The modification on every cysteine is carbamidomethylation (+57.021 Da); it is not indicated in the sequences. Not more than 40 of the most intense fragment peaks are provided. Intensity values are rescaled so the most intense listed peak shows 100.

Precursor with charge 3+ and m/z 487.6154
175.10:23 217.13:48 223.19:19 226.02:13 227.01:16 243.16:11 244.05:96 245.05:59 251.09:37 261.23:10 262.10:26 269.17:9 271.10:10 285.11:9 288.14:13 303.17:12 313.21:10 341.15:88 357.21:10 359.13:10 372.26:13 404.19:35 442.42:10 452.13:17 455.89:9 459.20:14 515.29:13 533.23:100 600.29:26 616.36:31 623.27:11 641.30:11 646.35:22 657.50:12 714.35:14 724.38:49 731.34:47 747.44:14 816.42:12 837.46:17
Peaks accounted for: 175.10 is y1; 303.17 is y2; 404.19 is y3; 533.23 is y4; 646.35 is y5; 747.44 is y6; 251.09 is b4^2; 600.29 is b5; 657.50 is b6; 714.35 is b7; 285.11 is y2-H2O; 455.89 is b9-H2O^2
Suggested sequence: KKPFVGGTLETQR
Probability correct: 0.99
Elemental formula: C65H109N19O19
Bond coverage: 9 of 12
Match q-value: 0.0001
Neutral mass: 1459.824 Da
Order not fixed by the main ion series: K1-F4

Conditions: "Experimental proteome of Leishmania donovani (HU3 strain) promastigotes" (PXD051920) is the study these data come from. Sample origin: Leishmania donovani. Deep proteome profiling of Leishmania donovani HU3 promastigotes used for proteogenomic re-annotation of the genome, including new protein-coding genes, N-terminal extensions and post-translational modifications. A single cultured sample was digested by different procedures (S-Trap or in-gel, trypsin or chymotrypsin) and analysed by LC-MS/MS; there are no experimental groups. Recorded for this sample: strain: HU3; material: promastigote cells; time: mid-logarithmic growth phase; medium: RPMI with 10% fetal bovine serum and hemin. The digestion used trypsin. Spectra from LTQ Orbitrap Velos. MS2 resolution: low (0.5 m/z tolerance).